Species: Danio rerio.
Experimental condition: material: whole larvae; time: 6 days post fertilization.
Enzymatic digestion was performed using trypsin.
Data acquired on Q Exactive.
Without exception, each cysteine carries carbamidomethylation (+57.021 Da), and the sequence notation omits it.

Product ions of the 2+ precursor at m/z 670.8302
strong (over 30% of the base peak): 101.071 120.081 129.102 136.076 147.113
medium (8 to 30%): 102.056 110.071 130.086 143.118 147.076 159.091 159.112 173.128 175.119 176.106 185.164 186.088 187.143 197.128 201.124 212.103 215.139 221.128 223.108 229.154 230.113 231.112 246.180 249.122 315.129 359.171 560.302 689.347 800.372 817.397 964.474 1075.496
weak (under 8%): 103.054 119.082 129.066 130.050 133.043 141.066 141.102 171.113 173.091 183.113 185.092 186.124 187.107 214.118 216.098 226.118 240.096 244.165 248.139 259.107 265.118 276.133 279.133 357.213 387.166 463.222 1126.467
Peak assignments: 147.113 y1 +K, 246.180 y2 +V, 560.302 y5 +GQE, 689.347 y6 +E, 817.397 y7 +Q, 964.474 y8 +F, 249.122 b2 +FT, 129.102 y1-18, 130.086 y1-17, 229.154 y2-17, 357.213 y3-18, 800.372 y7-17, 1075.496 y9-17, 231.112 b2-18, 359.171 b3-18, 221.128 a2, 315.129 internal-QEG, 101.071 Imm-Q, 102.056 Imm-E, 120.081 Imm-F
Putative IDs:
#1 FTQFQEGQEVK | confident
Modified residues: none
Formula: C60H89N15O20
Theoretical neutral mass: 1339.6408 Da
Explained intensity: 54%
Backbone bonds with an ion: 7 of 10
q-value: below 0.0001
From protein: Gamma-aminobutyric acid (GABA) B receptor, 2 (gabbr2, Q1LUN9)
Precursor neutral mass: 1339.646 Da
Residues whose order the peaks leave open: F1-T2, G7-E9